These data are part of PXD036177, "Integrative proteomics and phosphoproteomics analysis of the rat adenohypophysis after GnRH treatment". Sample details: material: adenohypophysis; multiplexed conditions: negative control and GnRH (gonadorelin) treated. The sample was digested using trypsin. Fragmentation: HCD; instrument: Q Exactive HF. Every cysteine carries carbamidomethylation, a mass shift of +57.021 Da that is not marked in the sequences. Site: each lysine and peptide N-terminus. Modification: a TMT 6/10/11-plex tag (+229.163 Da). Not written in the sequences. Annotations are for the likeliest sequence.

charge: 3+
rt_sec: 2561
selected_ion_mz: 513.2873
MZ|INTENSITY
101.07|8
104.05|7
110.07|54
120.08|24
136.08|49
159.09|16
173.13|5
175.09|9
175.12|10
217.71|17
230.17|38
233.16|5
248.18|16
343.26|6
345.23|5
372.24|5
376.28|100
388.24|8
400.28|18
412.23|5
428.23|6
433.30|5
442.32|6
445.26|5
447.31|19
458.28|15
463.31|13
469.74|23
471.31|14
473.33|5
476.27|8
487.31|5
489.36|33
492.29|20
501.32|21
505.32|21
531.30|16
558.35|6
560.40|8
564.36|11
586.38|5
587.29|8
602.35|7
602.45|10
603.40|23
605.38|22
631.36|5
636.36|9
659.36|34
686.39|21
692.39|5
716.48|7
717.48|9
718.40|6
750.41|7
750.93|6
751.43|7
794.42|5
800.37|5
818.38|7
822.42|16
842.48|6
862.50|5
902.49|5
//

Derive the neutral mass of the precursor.
M = (m/z − 1.00728) × 3 = 1536.840 Da.

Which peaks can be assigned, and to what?
104.05 is M immonium; 159.09 is W immonium; 230.17 is whole tag; 376.28 is y1; 388.24 is b2; 473.33 is a3; 487.31 is y2-H2O; 501.32 is b3; 505.32 is y2; 636.36 is y3; 750.41 is y4; 902.49 is b6

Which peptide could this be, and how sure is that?
ASLWTNMEK
Estimated probability: 99%
Could also be: n/a
Probably mixed in: DNQSGSLLFIGR, charge 3, m/z 512.62; its peaks: 175.12 is y1; 345.23 is y3; 492.29 is y4; 605.38 is y5; 818.38 is b6